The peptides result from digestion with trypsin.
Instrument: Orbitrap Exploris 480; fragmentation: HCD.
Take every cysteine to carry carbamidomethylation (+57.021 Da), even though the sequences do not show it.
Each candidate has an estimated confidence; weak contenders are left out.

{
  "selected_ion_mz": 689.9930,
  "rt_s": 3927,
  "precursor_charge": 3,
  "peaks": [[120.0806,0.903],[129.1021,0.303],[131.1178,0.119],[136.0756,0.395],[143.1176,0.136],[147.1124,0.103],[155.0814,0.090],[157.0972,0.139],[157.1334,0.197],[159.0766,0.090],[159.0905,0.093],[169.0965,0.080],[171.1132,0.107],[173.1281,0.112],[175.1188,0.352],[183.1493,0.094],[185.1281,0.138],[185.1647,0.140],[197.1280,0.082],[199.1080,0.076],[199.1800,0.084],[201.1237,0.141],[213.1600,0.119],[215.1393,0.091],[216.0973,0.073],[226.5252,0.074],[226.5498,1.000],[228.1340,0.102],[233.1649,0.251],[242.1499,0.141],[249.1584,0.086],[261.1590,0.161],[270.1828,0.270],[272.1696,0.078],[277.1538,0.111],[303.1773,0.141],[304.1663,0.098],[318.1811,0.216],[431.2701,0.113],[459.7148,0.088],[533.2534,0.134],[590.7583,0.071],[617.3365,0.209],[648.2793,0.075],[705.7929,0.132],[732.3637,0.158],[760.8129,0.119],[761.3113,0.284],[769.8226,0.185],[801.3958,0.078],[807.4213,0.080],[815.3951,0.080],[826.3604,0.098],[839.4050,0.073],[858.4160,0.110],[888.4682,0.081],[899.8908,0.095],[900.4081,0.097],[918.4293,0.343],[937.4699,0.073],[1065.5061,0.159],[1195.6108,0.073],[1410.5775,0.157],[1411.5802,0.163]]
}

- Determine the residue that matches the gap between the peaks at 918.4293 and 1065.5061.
  They sit 147.0768 apart, and that matches phenylalanine (F) (residue mass 147.0684).

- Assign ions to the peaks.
  120.0806 (imm. F) | 129.1021 (a2) | 143.1176 (int(GL-CO)) | 157.0972 (b2) | 171.1132 (int(GL)) | 175.1188 (y1) | 233.1649 (int(LF-CO)) | 242.1499 (int(LQ)) | 261.1590 (int(LF)) | 270.1828 (b3) | 303.1773 (y3) | 318.1811 (int(GLF)) | 431.2701 (y4) | 459.7148 (y9++) | 533.2534 (y10++) | 590.7583 (y11++) | 617.3365 (y6) | 648.2793 (y12++) | 705.7929 (y13++) | 732.3637 (y7) | 760.8129 (y14-H2O++) | 761.3113 (y14-NH3++) | 769.8226 (y14++) | 826.3604 (y15++) | 899.8908 (y16++) | 900.4081 (y9-H2O) | 918.4293 (y9) | 1065.5061 (y10) | 1410.5775 (y13) | 1411.5802 (y13 iso1)

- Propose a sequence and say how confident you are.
  VGLFLQDDDFGEDGEKGAR (firm, 99%)

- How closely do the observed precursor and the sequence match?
  The expected m/z is 689.9921, making the error +1.3 ppm.

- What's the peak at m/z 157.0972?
  The ion at m/z 157.0972 is b2, corresponding to the first 2 residues (VG), charge 1+.